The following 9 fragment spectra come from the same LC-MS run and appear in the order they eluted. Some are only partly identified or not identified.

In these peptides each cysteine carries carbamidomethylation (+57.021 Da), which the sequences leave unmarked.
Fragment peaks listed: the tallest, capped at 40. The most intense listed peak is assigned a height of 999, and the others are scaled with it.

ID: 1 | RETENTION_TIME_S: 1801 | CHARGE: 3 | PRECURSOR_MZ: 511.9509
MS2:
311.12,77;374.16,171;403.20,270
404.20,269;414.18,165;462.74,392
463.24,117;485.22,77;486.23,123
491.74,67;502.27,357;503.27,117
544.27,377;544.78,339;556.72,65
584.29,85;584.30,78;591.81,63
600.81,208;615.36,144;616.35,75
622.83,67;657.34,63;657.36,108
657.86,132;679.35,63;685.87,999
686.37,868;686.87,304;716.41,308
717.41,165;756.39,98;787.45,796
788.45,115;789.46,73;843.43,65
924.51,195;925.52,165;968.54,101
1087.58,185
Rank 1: YGLIYHATLVGQAK, probability 99%
Theoretical neutral mass: 1532.8351 Da
Source protein: Nop58p (Q4VG15)
Position in protein: 316-329
What each peak is: 685.87 (y13^2+) | 787.45 (y8) | 462.74 (y9^2+) | 544.27 (y10^2+) | 502.27 (y5) | 716.41 (y7) | 403.20 (y4) | 600.81 (y11^2+) | 924.51 (y9) | 1087.58 (y10) | 374.16 (b6^2+) | 717.41 (y7 isotope) | 615.36 (y6) | 657.86 (y12^2+) | 503.27 (y5 isotope) | 788.45 (y8 isotope) | 485.22 (y5-NH3) | 616.35 (y6 isotope) | 591.81 (y11-H2O^2+)

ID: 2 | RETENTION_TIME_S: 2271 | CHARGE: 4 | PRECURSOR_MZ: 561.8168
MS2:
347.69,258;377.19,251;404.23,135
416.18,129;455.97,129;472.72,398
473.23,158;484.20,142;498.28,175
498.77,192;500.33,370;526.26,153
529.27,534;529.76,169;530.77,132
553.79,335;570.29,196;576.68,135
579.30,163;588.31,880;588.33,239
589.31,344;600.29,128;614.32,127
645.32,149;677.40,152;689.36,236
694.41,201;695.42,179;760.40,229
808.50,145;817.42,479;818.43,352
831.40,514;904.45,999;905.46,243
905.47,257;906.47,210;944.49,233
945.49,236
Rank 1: M[Oxidation]KHIAAYLLVALSGATPSKEK, probability 99%
Theoretical neutral mass: 2243.2348 Da
Source protein: 60S large subunit ribosomal protein P2 (A0A7L5NVS3)
Position in protein: 1-21
What each peak is: 904.45 (y9) | 588.31 (y5) | 529.27 (b9^2+) | 831.40 (b7) | 817.42 (y8) | 472.72 (b8^2+) | 905.46 (y9 isotope) | 689.36 (y6) | 944.49 (b8) | 760.40 (y7) | 498.28 (a4) | 579.30 (b5-H2O or b10^2+) | 526.26 (b4) | 404.23 (y3) | 416.18 (b7^2+) | 614.32 (b11^2+ or b18^3+)

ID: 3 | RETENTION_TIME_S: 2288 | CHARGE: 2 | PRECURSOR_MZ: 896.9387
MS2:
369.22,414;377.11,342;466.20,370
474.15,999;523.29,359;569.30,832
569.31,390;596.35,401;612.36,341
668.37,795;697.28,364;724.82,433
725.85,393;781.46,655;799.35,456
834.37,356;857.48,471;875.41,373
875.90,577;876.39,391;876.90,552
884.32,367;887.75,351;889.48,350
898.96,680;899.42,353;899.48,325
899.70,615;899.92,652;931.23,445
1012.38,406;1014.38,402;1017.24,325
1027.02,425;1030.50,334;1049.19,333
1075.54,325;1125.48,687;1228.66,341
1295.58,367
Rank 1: IAEALAVLQAHDSPDQD, probability 90%
Theoretical neutral mass: 1791.8639 Da
Source protein: Polyadenylate-binding protein (PABP1A, A0AA51UB21)
Position in protein: 603-619
What each peak is: 474.15 (y4) | 569.30 (b6) | 668.37 (b7) | 1125.48 (y10) | 781.46 (b8) | 1012.38 (y9) | 884.32 (y8) | 1295.58 (y12) | 887.75 (parent-H2O^2+) | 377.11 (y3)

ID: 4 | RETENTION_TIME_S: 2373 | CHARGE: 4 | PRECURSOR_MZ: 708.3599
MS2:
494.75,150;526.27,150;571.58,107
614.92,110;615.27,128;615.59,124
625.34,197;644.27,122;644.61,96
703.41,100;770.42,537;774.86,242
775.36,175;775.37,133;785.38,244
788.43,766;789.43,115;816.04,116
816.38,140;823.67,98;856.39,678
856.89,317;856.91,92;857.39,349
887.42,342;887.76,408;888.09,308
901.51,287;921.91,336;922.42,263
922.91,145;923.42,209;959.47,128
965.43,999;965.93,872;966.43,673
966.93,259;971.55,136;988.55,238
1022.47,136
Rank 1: GITIKSTSISMYYRVSEECVEHLK, probability 99%
Theoretical neutral mass: 2829.4041 Da
Source protein: Elongation factor 2 (EF2, Q9M655)
Position in protein: 38-61
What each peak is: 965.43 (y15^2+) | 788.43 (b8) | 856.39 (y13^2+) | 770.42 (b8-H2O) | 887.76 (y22^3+) | 921.91 (y14^2+) | 901.51 (b9) | 785.38 (y6) | 774.86 (y12^2+) | 988.55 (b10) | 625.34 (y5) | 494.75 (b10^2+) | 526.27 (y4) | 816.38 (y20^3+) | 1022.47 (y16^2+) | 971.55 (b10-NH3) | 615.27 (y10^2+ or y14^3+) | 959.47 (b17^2+) | 644.27 (y15^3+) | 789.43 (b8 isotope) | 571.58 (y13^3+)

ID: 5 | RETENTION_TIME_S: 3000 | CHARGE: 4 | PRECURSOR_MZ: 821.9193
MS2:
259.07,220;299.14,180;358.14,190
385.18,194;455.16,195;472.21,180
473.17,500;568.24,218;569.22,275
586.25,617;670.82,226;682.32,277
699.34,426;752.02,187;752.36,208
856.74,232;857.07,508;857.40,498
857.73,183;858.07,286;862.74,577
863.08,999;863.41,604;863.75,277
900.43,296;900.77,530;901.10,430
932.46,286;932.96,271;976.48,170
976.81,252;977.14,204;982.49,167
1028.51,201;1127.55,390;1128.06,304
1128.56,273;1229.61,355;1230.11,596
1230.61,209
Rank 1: NSGVDLIQGFGSFVDAHTVAIKADQAENPAGR, probability 90%
Theoretical neutral mass: 3283.6222 Da
Source protein: Glutathione reductase (gr, A0A7I8I5R5)
Position in protein: 111-142
What each peak is: 863.08 (y25^3+) | 586.25 (b6) | 1230.11 (y24^2+) | 900.77 (y26^3+) | 473.17 (b5) | 699.34 (b7) | 1127.55 (y22^2+) | 932.46 (y18^2+) | 682.32 (b7-NH3) | 569.22 (b6-NH3) | 976.81 (y28^3+) | 670.82 (y13^2+) | 259.07 (b3) | 568.24 (b6-H2O) | 752.36 (y22^3+) | 1028.51 (y10) | 455.16 (b5-H2O) | 358.14 (b4) | 982.49 (y19^2+)

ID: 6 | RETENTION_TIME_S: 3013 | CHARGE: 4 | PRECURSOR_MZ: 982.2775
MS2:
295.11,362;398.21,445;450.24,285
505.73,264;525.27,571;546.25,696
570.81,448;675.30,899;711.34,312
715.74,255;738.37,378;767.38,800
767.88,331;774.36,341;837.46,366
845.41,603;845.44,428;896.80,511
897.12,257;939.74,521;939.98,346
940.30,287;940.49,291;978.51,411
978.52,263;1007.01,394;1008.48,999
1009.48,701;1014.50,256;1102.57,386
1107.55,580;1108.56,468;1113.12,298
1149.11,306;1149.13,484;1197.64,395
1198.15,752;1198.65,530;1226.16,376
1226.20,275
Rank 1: VAPGAKVLYLGAASGTTVSHVSDIVGPTGIVYAVEFSHR, probability 90%
Theoretical neutral mass: 3925.0738 Da
Source protein: rRNA 2'-O-methyltransferase fibrillarin (Nop1p, Q9ZSE3)
Position in protein: 118-156
What each peak is: 1008.48 (y8) | 675.30 (y5) | 1198.15 (b25^2+) | 1009.48 (y8 isotope) | 546.25 (y4) | 845.41 (y7) | 1107.55 (y9) | 1108.56 (y9 isotope) | 570.81 (b12^2+) | 738.37 (y13^2+) | 1226.16 (b26^2+) | 774.36 (y6) | 450.24 (b9^2+) | 897.12 (b29-H2O^3+ or b29-NH3^3+) | 1014.50 (y19-H2O^2+)

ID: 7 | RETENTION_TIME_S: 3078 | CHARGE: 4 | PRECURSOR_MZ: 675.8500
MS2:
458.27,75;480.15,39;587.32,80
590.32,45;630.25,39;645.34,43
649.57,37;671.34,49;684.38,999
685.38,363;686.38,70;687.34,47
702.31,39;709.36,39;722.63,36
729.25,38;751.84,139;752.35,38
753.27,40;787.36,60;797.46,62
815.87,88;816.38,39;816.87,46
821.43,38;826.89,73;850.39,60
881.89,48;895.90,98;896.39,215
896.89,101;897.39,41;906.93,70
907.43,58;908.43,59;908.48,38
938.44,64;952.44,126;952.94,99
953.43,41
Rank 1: ASEVFHGRMAM[Oxidation]LGVAGCLIPELLGR, probability 55%; else ASEVFHGRM[Oxidation]AMLGVAGCLIPELLGR, probability 40%
These differ only in where the modification sits.
What each peak is (top candidate): 684.38 (y6) | 685.38 (y6 isotope) | 896.39 (b17^2+) | 751.84 (b14^2+) | 952.44 (b18^2+) | 815.87 (b16^2+) | 587.32 (y5) | 458.27 (y4) | 797.46 (y7) | 787.36 (b15^2+) | 671.34 (b6) | 702.31 (b13^2+)

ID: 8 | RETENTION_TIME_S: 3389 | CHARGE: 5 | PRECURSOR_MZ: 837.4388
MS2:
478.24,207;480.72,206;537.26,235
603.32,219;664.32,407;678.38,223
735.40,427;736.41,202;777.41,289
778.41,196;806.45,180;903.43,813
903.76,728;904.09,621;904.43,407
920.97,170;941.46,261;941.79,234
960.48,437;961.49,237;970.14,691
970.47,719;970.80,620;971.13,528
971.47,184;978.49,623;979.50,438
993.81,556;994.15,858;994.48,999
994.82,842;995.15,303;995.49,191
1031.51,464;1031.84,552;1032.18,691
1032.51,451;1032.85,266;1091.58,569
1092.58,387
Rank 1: KYSVWIGGSILASLSTFQSMWIKKEEYDEAGPGIVHR, probability 90%
Theoretical neutral mass: 4182.1248 Da
Source protein: Actin (O65204)
Position in protein: 338-374
What each peak is: 994.15 (y26^3+) | 903.43 (y23^3+) | 970.14 (b18^2+) | 978.49 (b9) | 1091.58 (b10) | 1031.84 (y27^3+) | 979.50 (b9 isotope) | 960.48 (b9-H2O) | 735.40 (y7) | 664.32 (b5) | 1092.58 (b10 isotope) | 777.41 (b6) | 941.46 (y24^3+) | 678.38 (y6) | 603.32 (b11^2+) | 478.24 (b4) | 736.41 (y7 isotope) | 806.45 (y8) | 920.97 (y16^2+)

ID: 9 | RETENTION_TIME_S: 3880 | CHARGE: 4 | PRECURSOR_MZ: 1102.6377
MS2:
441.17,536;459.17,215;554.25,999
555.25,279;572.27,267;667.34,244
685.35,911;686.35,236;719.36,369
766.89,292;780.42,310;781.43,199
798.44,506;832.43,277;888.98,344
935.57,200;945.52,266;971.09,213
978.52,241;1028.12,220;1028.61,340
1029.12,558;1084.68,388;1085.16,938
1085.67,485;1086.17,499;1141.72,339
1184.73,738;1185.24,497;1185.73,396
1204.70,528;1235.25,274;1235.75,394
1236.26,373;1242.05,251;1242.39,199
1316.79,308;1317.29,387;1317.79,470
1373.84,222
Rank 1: EIESIILFFDQTIILYTSIINALIVGIIIIIRKWYNR, probability 90%
Theoretical neutral mass: 4406.5385 Da
Source protein: Cytochrome c oxidase subunit 2 (COXII, Q9XN19)
Position in protein: 7-43
What each peak is: 554.25 (b5-H2O) | 1085.16 (y18^2+) | 685.35 (b6) | 1184.73 (y20^2+) | 441.17 (b4-H2O) | 798.44 (b7) | 1235.75 (y21^2+) | 780.42 (b7-H2O) | 1316.79 (y22^2+) | 555.25 (b5-H2O isotope) | 572.27 (b5) | 945.52 (b8) | 1242.05 (y31^3+) | 667.34 (b6-H2O) | 686.35 (b6 isotope) | 1028.12 (y17^2+) | 459.17 (b4) | 971.09 (y16^2+) | 935.57 (y15^2+) | 781.43 (b7-H2O isotope)

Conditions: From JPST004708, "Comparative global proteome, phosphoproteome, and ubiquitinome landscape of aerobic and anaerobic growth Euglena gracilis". The sample originates from Euglena gracilis. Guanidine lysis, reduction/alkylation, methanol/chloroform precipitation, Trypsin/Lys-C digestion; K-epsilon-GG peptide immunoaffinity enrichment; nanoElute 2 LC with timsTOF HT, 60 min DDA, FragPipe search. Enzyme: trypsin. The fragment scans are low resolution (about ±0.5 m/z).